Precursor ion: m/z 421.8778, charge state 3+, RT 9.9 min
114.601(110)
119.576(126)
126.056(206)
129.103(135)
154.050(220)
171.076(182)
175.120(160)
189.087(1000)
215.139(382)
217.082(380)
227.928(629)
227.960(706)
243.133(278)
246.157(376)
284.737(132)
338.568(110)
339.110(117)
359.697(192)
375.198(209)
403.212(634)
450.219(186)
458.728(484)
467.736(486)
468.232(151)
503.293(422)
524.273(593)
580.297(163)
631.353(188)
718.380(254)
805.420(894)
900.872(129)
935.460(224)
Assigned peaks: 175.120 y1; 189.087 a2; 215.139 int(EL-CO); 217.082 b2; 243.133 int(EL); 246.157 y2; 359.697 y6++; 375.198 y3; 403.212 y7++; 458.728 y8-H2O++; 467.736 y8++; 503.293 y4; 524.273 y9++; 631.353 y5; 718.380 y6; 805.420 y7
Best match: SELESSQKEAR (0.99)
Mods: none
Precursor error: +1.0 ppm
Explained intensity: 66%
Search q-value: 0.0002
Observed mass: 1262.612 Da

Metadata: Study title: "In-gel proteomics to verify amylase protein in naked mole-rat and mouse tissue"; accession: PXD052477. Organisms in this study: Mus musculus and Heterocephalus glaber. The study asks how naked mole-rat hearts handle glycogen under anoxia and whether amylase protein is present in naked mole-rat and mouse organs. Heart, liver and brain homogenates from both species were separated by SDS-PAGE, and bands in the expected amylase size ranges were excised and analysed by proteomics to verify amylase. Tissue homogenized in RIPA, SDS-PAGE, gel bands (22-65 kDa) excised, reduced, alkylated, trypsin digested, StageTip cleanup; nanoLC C18 on Orbitrap Exploris 480 with FAIMS (-40/-60 V), DDA top 12. Recorded for this sample: extract: in-gel tryptic digest. Proteolytic enzyme: trypsin. Note that the data were acquired on Orbitrap Exploris 480 with HCD fragmentation.